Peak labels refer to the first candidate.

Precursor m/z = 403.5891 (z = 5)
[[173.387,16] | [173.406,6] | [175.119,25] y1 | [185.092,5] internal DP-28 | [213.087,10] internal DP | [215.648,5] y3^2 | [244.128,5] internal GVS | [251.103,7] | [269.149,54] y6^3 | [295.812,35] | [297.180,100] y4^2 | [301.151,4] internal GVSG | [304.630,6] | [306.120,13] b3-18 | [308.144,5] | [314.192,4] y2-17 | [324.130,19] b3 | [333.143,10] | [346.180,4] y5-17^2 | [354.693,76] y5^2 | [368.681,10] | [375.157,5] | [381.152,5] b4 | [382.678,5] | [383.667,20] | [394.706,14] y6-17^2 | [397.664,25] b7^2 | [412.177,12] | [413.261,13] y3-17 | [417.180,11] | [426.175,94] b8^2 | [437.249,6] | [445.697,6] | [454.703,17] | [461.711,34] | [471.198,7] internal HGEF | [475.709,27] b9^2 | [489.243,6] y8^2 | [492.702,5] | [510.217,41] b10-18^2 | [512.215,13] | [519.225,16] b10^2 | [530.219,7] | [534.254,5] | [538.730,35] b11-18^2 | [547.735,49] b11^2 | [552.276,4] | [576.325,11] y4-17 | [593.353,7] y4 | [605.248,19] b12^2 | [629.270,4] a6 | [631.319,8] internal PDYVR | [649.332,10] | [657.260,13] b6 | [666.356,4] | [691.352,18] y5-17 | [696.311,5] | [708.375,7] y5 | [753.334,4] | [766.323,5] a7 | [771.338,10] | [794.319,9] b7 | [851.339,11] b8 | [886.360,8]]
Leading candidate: GEHGEFHGVSGDPDYVRR (99%)
Modifications: none; Formula: C86H124N28O29; Share of listed intensity explained: 73%; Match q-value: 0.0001; Source protein: General stress protein 69 (yhdN3, A0A0D8FR33); Species: Ferrimicrobium acidiphilum

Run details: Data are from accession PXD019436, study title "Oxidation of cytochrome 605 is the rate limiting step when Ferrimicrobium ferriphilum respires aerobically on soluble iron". The sample was obtained from Ferrimicrobium acidiphilum DSM 19497. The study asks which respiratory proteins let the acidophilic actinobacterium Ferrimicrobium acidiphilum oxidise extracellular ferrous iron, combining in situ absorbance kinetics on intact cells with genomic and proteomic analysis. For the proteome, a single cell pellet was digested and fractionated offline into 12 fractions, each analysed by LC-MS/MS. Experimental condition: run type: fraction series; strain: DSM 19497; material: cells; fraction: basic reverse phase fraction 04. Proteins were subjected to digestion with trypsin. Peptides were fragmented with HCD and the spectra were recorded on Orbitrap Fusion.